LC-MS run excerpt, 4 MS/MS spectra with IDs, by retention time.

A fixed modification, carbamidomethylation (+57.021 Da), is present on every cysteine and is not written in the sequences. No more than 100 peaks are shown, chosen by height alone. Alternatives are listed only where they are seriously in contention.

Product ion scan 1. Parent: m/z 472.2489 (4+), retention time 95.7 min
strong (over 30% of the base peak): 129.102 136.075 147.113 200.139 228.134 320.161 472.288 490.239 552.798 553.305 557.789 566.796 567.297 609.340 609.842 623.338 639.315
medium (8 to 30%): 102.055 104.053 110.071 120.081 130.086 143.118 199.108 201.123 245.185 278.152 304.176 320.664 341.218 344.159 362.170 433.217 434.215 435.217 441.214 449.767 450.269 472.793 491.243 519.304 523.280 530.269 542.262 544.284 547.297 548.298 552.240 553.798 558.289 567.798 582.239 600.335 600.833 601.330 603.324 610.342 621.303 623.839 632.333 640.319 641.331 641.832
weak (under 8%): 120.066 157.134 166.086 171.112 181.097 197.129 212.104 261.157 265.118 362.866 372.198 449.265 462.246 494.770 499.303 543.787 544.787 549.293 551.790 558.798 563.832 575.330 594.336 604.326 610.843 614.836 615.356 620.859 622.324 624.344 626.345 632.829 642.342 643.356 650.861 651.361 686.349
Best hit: RFEGLTQRGSIPTYMK picked at isotope +2 (confidence 99%)
Protein's organism: Homo sapiens
Ion assignments: immonium E = 102.055 | immonium M = 104.053 | immonium F = 120.081 | y1-H2O = 129.102 | y1-NH3 = 130.086 | immonium Y = 136.075 | int. GL-CO = 143.118 | y1 = 147.113 | int. GL = 171.112 | int. PT-H2O = 181.097 | int. PT = 199.108 | int. SI = 201.123 | int. TY = 265.118 | y2 = 278.152 | b2 = 304.176 | y5 2+ = 320.161 | y5 2+ 13C = 320.664 | int. PTY-H2O = 344.159 | int. PTY = 362.170 | b3 = 433.217 | y3 = 441.214 | a4 = 462.246 | b4 = 490.239 | b4 13C = 491.243 | b8 2+ = 494.770 | b9 2+ = 523.280 | y4 = 542.262 | b10-H2O 2+ = 557.789 | b10-H2O 2+ 13C = 558.289 | b10 2+ = 566.796 | b10 2+ 13C = 567.297 | b10 2+ 13C2 = 567.798 | a5 = 575.330 | b5 = 603.324 | b5 13C = 604.326 | y5-H2O = 621.303 | b11 2+ = 623.338 | b11 2+ 13C = 623.839 | b11 2+ 13C2 = 624.344 | y11-H2O 2+ = 632.333 | y5 = 639.315 | y5 13C = 640.319 | y11 2+ = 641.331 | y11 2+ 13C = 641.832

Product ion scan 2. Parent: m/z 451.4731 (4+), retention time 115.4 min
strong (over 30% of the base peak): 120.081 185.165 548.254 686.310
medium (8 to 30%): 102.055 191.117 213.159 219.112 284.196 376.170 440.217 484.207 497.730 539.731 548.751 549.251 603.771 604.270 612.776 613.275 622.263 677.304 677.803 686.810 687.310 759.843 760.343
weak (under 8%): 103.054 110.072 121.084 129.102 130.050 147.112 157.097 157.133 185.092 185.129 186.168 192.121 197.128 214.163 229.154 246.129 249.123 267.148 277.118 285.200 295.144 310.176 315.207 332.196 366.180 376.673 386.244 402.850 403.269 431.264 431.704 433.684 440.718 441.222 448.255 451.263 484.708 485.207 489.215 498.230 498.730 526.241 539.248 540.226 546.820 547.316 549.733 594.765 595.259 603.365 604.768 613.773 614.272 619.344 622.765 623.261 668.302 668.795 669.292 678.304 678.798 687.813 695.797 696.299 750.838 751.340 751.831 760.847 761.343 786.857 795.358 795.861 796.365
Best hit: VLAFFETDMERRCK picked at isotope +1 (confidence 99%)
Protein's organism: Homo sapiens
Ion assignments: immonium E = 102.055 | immonium F = 120.081 | immonium F 13C = 121.084 | y1-H2O = 129.102 | y1 = 147.112 | int. LA-CO = 157.133 | int. LA = 185.129 | a2 = 185.165 | a2 13C = 186.168 | int. AF-CO = 191.117 | int. AF-CO 13C = 192.121 | b2 = 213.159 | b2 13C = 214.163 | int. AF = 219.112 | int. FE-CO = 249.123 | int. FF-CO = 267.148 | int. FE = 277.118 | b3 = 284.196 | b3 13C = 285.200 | int. FF = 295.144 | y4 2+ = 310.176 | int. LAF = 332.196 | y5-NH3 2+ = 366.180 | a4 = 403.269 | b4 = 431.264 | y6-NH3 2+ = 431.704 | y6 2+ = 440.217 | y6 2+ 13C = 440.718 | y6 2+ 13C2 = 441.222 | y7-NH3 2+ = 489.215 | y7 2+ = 497.730 | y7 2+ 13C = 498.230 | y7 2+ 13C2 = 498.730 | y8-H2O 2+ = 539.248 | y8 2+ = 548.254 | y8 2+ 13C = 548.751 | y8 2+ 13C2 = 549.251 | y9-H2O 2+ = 603.771 | y9-H2O 2+ 13C = 604.270 | y9-H2O 2+ 13C2 = 604.768 | y9 2+ = 612.776 | y9 2+ 13C = 613.275 | y9 2+ 13C2 = 613.773 | y9 2+ 13C3 = 614.272 | y4 = 619.344 | y10-H2O 2+ = 677.304 | y10-H2O 2+ 13C = 677.803 | y10-H2O 2+ 13C2 = 678.304 | y10 2+ = 686.310 | y10 2+ 13C = 686.810 | y10 2+ 13C2 = 687.310 | y10 2+ 13C3 = 687.813 | y11-H2O 2+ = 750.838 | y11-H2O 2+ 13C = 751.340 | y11 2+ = 759.843 | y11 2+ 13C = 760.343 | y11 2+ 13C2 = 760.847 | y11 2+ 13C3 = 761.343 | y12 2+ = 795.358 | y12 2+ 13C = 795.861 | y12 2+ 13C2 = 796.365

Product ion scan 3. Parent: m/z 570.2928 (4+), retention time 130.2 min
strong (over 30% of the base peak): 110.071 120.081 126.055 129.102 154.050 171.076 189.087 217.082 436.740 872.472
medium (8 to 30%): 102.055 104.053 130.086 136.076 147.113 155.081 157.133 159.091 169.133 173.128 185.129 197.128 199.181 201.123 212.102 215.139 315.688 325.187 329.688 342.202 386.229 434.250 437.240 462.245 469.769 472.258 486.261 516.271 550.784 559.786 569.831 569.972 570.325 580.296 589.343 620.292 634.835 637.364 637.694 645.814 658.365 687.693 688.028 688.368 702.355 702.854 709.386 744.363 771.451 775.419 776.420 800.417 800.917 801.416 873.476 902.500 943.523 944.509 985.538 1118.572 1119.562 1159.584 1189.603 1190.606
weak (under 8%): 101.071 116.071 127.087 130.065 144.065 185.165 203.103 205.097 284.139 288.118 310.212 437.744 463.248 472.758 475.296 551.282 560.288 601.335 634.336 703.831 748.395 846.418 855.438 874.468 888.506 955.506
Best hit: SEPNLHPVLMSEAPWNTRAK picked at isotope +1 (confidence 99%)
Protein's organism: Homo sapiens
Ion assignments: immonium E = 102.055 | immonium M = 104.053 | immonium H = 110.071 | y1-H2O = 129.102 | y1-NH3 = 130.086 | y1 = 147.113 | immonium W = 159.091 | int. PV-CO = 169.133 | a2 = 189.087 | int. PV = 197.128 | y2-NH3 = 201.123 | int. PN = 212.102 | b2 = 217.082 | int. PW = 284.139 | int. SEA = 288.118 | int. PVL = 310.212 | int. PNL = 325.187 | y7 2+ = 436.740 | y7 2+ 13C = 437.240 | y7 2+ 13C2 = 437.744 | int. PNLH = 462.245 | int. PNLH 13C = 463.248 | y8 2+ = 472.258 | y8 2+ 13C = 472.758 | y4 = 475.296 | b10-H2O 2+ = 550.784 | b10-H2O 2+ 13C = 551.282 | b10 2+ = 559.786 | b10 2+ 13C = 560.288 | y10 2+ = 580.296 | y5 = 589.343 | y11 2+ = 645.814 | int. PNLHPV = 658.365 | y18 3+ = 687.693 | y18 3+ 13C = 688.028 | y18 3+ 13C2 = 688.368 | y12 2+ = 702.355 | y12 2+ 13C = 702.854 | y6 = 775.419 | y6 13C = 776.420 | y14 2+ = 800.417 | y14 2+ 13C = 800.917 | y14 2+ 13C2 = 801.416 | y7-NH3 = 855.438 | y7 = 872.472 | y7 13C = 873.476 | b10 = 1118.572 | y10 = 1159.584

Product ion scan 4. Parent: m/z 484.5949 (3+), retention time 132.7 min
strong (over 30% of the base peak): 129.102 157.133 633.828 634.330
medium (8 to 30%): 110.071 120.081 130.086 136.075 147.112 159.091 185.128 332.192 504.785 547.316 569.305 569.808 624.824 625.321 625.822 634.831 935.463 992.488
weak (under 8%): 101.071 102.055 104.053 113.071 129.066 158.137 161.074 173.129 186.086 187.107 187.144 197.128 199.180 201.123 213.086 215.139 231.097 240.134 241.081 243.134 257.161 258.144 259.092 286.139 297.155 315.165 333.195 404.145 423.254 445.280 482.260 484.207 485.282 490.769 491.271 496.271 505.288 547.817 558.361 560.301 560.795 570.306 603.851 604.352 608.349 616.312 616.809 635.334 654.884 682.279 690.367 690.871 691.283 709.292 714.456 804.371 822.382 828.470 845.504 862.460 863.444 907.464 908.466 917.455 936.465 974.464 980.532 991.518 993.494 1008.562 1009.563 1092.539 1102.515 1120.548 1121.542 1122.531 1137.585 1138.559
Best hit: AIEEYMRLIGQK picked at isotope +1 (confidence 99%)
Protein's organism: Homo sapiens
Ion assignments: immonium Q = 101.071 | immonium E = 102.055 | immonium M = 104.053 | y1-H2O = 129.102 | y1-NH3 = 130.086 | immonium Y = 136.075 | y1 = 147.112 | a2 = 157.133 | a2 13C = 158.137 | b2 = 185.128 | int. GQ = 186.086 | int. IE-CO = 215.139 | int. EE-CO = 231.097 | int. EE-H2O = 241.081 | int. IE = 243.134 | y2-H2O = 257.161 | y2-NH3 = 258.144 | int. EE = 259.092 | y3-NH3 = 315.165 | y3 = 332.192 | y3 13C = 333.195 | y7 2+ = 423.254 | y4 = 445.280 | y8-NH3 2+ = 496.271 | y8 2+ = 504.785 | y8 2+ 13C = 505.288 | y5 = 558.361 | b9 2+ = 560.301 | y9-NH3 2+ = 560.795 | y9 2+ = 569.305 | y9 2+ 13C = 569.808 | y9 2+ 13C2 = 570.306 | y10-H2O 2+ = 624.824 | y10-H2O 2+ 13C = 625.321 | y10-H2O 2+ 13C2 = 625.822 | y10 2+ = 633.828 | y10 2+ 13C = 634.330 | y10 2+ 13C2 = 634.831 | y10 2+ 13C3 = 635.334 | y11 2+ = 690.367 | y11 2+ 13C = 690.871 | y6 = 714.456 | y7-NH3 = 828.470 | y7 = 845.504 | y8 = 1008.562 | y8 13C = 1009.563

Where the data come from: Source species: Homo sapiens. Recorded for this sample: material: brain; extract: sarkosyl-insoluble fraction; method: label-free LC-MS/MS, Q Exactive Plus. Proteins were subjected to digestion with trypsin. Fragmentation: HCD.